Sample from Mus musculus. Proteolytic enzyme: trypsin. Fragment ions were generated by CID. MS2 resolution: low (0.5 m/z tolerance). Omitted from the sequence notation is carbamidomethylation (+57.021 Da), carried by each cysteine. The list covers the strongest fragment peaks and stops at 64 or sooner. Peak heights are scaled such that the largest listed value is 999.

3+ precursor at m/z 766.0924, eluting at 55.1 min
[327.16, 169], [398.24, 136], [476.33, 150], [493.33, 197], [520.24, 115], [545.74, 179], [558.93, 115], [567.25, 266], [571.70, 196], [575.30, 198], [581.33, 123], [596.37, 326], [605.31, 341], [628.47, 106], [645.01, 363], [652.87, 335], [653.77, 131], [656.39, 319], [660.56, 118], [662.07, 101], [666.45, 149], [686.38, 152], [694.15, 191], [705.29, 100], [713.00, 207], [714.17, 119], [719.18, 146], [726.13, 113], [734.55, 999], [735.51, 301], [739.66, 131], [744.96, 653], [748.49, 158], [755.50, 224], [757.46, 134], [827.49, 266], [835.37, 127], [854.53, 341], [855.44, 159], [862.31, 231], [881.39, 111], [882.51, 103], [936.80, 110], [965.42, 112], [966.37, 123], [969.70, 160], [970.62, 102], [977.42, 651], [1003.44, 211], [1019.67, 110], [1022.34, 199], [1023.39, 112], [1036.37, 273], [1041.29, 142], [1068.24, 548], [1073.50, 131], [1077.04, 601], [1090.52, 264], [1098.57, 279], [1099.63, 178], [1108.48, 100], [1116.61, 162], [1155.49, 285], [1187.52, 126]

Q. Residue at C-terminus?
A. Lysine, i.e. K.

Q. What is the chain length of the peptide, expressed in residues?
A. It contains 22 residues.

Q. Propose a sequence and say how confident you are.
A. K[Label:13C(6)]QNVVPTVVAVGGDVDMDVLTK[Label:13C(6)], probability 99%

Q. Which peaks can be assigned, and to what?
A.
mz,ion
476.33,b4
571.70,b11++
575.30,b5
581.33,y5
713.00,y14++
755.50,b7-H2O
827.49,y7
854.53,b8-H2O
855.44,b8-H2O isotope
965.42,b19++
1022.34,b20++
1098.57,y10
1099.63,y10 isotope
1155.49,y11

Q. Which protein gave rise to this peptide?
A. Collagen alpha-2(VI) chain (Col6a2, Q02788), residues 981 to 1002.

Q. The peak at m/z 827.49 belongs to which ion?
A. The peak at m/z 827.49 belongs to y7, i.e. the last 7 residues (DMDVLTK), charge 1+.

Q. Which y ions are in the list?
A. y5, y7, y10, y11 and y14.

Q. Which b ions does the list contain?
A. b4, b5, b11, b19 and b20.